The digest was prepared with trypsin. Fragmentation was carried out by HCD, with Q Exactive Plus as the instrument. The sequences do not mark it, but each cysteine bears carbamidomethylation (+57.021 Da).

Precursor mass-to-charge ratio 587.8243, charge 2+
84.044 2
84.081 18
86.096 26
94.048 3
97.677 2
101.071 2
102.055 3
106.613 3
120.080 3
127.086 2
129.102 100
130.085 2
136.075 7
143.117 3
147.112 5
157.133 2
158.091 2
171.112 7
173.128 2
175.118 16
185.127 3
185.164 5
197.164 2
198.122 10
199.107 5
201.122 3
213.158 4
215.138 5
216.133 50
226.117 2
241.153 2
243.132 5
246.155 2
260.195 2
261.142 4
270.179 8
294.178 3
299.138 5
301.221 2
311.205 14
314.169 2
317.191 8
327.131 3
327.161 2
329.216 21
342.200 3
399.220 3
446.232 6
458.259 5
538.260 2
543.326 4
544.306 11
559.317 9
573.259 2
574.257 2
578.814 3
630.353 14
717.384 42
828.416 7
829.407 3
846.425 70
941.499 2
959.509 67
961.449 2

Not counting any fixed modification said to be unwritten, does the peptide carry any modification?
Modifications to report: none.

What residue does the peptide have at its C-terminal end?
Arginine, symbol R.

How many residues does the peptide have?
It has 11 residues.

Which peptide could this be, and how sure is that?
SKIESALEAAR (99%)

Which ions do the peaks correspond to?
846.425 [y8], 959.509 [y9], 216.133 [b2], 717.384 [y7], 86.096 [immonium L/I], 329.216 [b3], 84.081 [immonium K-NH3], 175.118 [y1], 311.205 [b3-H2O], 630.353 [y6], 544.306 [y10++], 198.122 [b2-H2O], 559.317 [y5], 317.191 [y3], 828.416 [y8-H2O], 446.232 [y4], 215.138 [int(IE-CO)], 243.132 [int(IE)], 199.107 [b2-NH3], 458.259 [b4], 829.407 [y8-NH3], 185.127 [int(AL)], 578.814 [prec-H2O++], 102.055 [immonium E], 158.091 [y1-NH3], 941.499 [y9-H2O], 84.044 [immonium E-H2O], 301.221 [a3], 246.155 [y2], 314.169 [int(ALE)], 157.133 [int(AL-CO)]

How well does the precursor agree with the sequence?
From the calculated m/z, 587.8250, an error of -1.1 ppm follows.

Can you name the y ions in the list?
y1, y2, y3, y4, y5, y6, y7, y8, y9 and y10.